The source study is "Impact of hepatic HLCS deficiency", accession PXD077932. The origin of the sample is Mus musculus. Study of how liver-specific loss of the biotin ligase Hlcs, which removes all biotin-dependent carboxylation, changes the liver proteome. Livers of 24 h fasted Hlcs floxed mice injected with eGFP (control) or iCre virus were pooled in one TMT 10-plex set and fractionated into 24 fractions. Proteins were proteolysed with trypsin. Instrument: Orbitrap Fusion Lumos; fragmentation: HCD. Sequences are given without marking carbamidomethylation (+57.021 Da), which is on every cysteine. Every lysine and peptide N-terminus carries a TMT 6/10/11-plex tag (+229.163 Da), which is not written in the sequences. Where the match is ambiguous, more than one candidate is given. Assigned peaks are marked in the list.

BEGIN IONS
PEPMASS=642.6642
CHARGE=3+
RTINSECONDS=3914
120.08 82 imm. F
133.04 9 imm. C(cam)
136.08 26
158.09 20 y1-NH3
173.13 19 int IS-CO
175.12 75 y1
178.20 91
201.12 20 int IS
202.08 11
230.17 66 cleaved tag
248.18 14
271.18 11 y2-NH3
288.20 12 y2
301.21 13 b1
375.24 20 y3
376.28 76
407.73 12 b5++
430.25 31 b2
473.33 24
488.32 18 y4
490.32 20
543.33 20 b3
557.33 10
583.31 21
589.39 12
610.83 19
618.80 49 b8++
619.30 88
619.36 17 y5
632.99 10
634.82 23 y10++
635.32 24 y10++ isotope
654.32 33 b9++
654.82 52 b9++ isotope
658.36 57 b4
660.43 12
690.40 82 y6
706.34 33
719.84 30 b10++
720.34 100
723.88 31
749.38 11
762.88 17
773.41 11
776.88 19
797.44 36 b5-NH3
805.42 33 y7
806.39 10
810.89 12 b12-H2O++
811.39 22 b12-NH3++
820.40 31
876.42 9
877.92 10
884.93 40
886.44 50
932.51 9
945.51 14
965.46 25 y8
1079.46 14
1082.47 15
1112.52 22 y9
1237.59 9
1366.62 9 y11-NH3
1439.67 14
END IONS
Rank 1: AELDRFCDAMISIR
Est. probability: 0.99
Competing matches: n/a
Mods: only the fixed ones; Formula: C79[13C]4H137N22[15N]O25S2; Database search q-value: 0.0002; From protein: Glycine dehydrogenase (decarboxylating), mitochondrial (Gldc, Q91W43); Location: 919-932; Species: Mus musculus; Measured neutral mass: 1924.971 Da; Order not shown by the fragments: none